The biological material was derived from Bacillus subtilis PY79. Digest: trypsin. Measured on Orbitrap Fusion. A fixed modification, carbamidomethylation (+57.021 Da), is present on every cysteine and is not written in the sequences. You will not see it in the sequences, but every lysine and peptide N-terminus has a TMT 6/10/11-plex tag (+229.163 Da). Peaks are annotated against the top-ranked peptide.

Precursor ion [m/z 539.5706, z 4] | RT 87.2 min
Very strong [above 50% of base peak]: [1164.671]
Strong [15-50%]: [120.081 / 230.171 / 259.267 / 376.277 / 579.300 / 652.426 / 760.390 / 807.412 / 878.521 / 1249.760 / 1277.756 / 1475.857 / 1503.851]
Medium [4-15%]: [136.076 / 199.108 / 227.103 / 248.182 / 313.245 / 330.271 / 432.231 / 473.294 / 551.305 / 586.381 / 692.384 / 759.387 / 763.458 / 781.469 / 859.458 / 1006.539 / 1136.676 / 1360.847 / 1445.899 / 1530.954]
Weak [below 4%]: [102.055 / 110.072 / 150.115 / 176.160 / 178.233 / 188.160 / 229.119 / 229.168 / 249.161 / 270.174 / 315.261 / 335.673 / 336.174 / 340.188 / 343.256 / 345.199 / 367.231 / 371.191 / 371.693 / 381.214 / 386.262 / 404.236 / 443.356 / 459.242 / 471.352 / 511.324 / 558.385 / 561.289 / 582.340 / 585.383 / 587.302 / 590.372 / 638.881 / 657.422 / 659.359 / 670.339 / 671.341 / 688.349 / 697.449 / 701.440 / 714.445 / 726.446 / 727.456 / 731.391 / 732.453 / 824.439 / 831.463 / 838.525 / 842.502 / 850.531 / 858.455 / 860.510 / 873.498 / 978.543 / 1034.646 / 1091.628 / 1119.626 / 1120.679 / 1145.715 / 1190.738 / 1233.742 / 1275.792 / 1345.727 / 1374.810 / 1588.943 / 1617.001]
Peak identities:
102.055 → imm. E
120.081 → imm. F
136.076 → imm. Y
199.108 → internal PE-CO
227.103 → internal PE
229.119 → internal LD
230.171 → intact tag
270.174 → y2 2+
340.188 → internal LPE
345.199 → b1
376.277 → y1
404.236 → a2
432.231 → b2
443.356 → internal KL-CO
471.352 → internal KL
473.294 → internal DK
551.305 → a3
561.289 → b3-H2O
579.300 → b3
586.381 → internal LDK
652.426 → y3
692.384 → b4
697.449 → internal KLPE
732.453 → y8 2+
763.458 → y4-H2O
781.469 → y4
807.412 → b5
860.510 → y5-H2O
878.521 → y5
1136.676 → a6
1164.671 → b6
1249.760 → a7
1277.756 → b7
1374.810 → b8
1475.857 → a9
1503.851 → b9
First choice: DSFLDKLPELYK
Confidence: near certain
Modified residues: only the fixed ones
Calculated monoisotopic mass: 2154.2545 Da
Precursor error: -0.6 ppm
Cleavages seen: 11 of 11
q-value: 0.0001
Organism: Bacillus subtilis